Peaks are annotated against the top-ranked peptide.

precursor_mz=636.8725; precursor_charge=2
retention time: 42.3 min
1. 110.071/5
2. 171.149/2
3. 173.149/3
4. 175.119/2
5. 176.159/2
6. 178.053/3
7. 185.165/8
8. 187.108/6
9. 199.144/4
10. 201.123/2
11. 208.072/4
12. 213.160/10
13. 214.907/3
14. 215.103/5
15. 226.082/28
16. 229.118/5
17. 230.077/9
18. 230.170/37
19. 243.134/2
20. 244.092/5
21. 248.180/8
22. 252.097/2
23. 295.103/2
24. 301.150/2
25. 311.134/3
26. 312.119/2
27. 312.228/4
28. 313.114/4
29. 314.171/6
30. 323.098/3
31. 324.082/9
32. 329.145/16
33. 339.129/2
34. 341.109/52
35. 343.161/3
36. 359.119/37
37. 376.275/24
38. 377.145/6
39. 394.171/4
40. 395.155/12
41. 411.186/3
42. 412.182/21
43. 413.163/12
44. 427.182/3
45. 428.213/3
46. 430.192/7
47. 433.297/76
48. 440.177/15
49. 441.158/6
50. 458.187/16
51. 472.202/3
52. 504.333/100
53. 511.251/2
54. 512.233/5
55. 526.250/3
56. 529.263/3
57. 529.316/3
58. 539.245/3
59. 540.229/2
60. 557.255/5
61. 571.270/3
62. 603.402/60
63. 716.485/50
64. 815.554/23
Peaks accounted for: y1 at 376.275, y2 at 433.297, y3 at 504.333, y4 at 603.402, y5 at 716.485, y6 at 815.554, b2 at 244.092, b3 at 359.119, b4 at 458.187, b5 at 557.255, b2-18 at 226.082, b3-18 at 341.109, b4-18 at 440.177, b4-17 at 441.158, b5-18 at 539.245, b5-17 at 540.229, a4 at 430.192, a5 at 529.263, internal-VV-28 at 171.149, internal-VL-28 at 185.165, internal-DV-28 at 187.108, internal-VV at 199.144, internal-VL at 213.160, internal-DV at 215.103, internal-ND at 230.077, internal-VVL at 312.228, internal-DVV at 314.171, internal-NDV at 329.145, internal-NDVV at 428.213, tag ion at 230.170
Ranked matches:
  ENDVVLVAGK[TMT6plex]	0.99
Elemental formula: C53[13C]4H98N13[15N]O18
Calculated mass: 1271.7288 Da
Error: +1.3 ppm
Explained intensity: 81%
Backbone bonds with an ion: 8 of 9
Precursor neutral mass: 1271.730 Da
Order taken from the database: E1-N2

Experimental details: The digesting enzyme was trypsin.